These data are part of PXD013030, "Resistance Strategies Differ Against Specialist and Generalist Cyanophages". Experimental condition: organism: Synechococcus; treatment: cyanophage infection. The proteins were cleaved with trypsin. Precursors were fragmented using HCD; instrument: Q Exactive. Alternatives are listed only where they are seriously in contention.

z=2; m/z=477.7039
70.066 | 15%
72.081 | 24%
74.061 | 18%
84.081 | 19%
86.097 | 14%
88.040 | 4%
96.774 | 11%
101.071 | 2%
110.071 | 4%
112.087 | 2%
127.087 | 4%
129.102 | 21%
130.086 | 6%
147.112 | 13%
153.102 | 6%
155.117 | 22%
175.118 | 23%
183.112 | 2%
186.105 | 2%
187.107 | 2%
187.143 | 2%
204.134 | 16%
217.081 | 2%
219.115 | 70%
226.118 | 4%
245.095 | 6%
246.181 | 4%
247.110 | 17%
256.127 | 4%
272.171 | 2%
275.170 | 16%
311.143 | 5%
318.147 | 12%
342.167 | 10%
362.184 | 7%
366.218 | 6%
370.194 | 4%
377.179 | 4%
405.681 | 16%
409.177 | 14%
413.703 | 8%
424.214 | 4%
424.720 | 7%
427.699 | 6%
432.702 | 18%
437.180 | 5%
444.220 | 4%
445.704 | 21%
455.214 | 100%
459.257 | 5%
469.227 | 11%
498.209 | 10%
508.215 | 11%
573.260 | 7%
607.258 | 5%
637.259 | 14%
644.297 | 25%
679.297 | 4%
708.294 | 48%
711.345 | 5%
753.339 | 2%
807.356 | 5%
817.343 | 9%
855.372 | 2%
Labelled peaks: 175.118 y1; 437.180 y3; 508.215 y4; 637.259 y5; 708.294 y6; 807.356 y7; 247.110 b2; 318.147 b3; 444.220 y4-CH4SO; 573.260 y5-CH4SO; 644.297 y6-CH4SO; 183.112 b2-CH4SO; 219.115 a2; 445.704 precursor-CH4SO++; 72.081 V immonium; 88.040 D immonium; 112.087 R-NH3 immonium
Likeliest peptide: M[Oxidation]VAEAM[Oxidation]DR [high]
Mods: oxidation on M1 and oxidation on M6
Cleavages seen: 6 of 7
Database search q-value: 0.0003
Precursor neutral mass: 953.393 Da
Residues the ladder does not order: M6-D7